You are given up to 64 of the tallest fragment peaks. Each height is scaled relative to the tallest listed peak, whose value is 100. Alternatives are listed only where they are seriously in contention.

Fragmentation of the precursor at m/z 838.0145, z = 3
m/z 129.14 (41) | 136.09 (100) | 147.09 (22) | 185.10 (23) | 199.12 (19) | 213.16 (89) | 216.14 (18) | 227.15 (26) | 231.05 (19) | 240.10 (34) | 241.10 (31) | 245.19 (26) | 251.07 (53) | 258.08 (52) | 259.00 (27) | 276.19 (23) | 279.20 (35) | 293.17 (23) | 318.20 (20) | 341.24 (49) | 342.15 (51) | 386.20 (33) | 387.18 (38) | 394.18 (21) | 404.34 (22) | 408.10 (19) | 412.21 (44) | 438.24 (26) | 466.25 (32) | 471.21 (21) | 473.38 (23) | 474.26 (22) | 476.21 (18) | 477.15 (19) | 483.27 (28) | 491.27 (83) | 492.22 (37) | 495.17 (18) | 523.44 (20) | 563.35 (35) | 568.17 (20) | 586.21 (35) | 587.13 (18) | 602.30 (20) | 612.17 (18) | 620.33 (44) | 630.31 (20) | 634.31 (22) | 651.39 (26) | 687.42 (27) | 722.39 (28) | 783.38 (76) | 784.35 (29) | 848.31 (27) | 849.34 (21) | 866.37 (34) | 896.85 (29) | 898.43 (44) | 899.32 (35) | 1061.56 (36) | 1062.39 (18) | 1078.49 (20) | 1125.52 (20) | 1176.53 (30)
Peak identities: 147.09 = y1 +K, 276.19 = y2 +E, 404.34 = y3 +Q, 491.27 = y4 +S, 620.33 = y5 +E, 783.38 = y6 +Y, 898.43 = y7 +D, 1061.56 = y8 +Y, 1176.53 = y9 +D, 240.10 = b2 +[-17.0265]-QK, 466.25 = b4 +PE, 651.39 = b6 +NA, 722.39 = b7 +A, 866.37 = b9 +GS, 1078.49 = b11 +PD, 129.14 = y1-18, 602.30 = y5-18, 634.31 = b6-17, 438.24 = a4, 136.09 = Imm-Y, 492.22 = y4 isotope, 784.35 = y6 isotope, 1062.39 = y8 isotope
Suggested sequence: [-17.0265]-QKPENAAGSPDEEDYDYESQEK, 99%
PTMs: ammonia loss on the N-terminus | Error: +0.8 ppm | Intensity explained: 42% | Bonds covered: 15 of 21 | Protein: Microtubule-associated protein 1B (Map1b, P14873) | Organism: Mus musculus | Precursor neutral mass: 2511.022 Da

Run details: The analysed material came from Mus musculus. Spectra from Orbitrap Fusion Lumos. Fragment tolerance: 0.5 m/z.